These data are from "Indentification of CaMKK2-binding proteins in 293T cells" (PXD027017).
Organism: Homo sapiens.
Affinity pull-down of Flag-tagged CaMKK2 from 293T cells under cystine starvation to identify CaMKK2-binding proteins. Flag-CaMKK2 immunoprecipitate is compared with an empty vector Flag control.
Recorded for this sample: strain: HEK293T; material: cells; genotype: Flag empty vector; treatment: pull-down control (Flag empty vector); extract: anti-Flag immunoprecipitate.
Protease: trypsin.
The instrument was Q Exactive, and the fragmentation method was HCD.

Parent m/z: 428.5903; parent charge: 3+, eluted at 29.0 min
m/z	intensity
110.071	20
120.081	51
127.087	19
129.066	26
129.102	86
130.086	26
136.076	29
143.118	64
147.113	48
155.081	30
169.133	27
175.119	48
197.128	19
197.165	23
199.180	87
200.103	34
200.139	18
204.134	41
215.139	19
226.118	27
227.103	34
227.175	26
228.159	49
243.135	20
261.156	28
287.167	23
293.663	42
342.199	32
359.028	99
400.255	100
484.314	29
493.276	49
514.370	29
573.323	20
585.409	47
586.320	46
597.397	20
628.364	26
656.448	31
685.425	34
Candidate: KIEILTPEVNK
Confidence: secure, 99%
Modified residues: none; Error: -0.5 ppm; Cleavages seen: 5 of 10; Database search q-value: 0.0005; From protein: Pre-mRNA-splicing factor 18 (PRPF18, Q99633); Location: 111-121; Organism: Homo sapiens; Neutral mass: 1282.749 Da
Peak labels: 147.11 is y1, 261.16 is y2, 586.32 is y5, 293.66 is y5(2+), 484.31 is b4, 597.40 is b5, 129.10 is y1-18, 130.09 is y1-17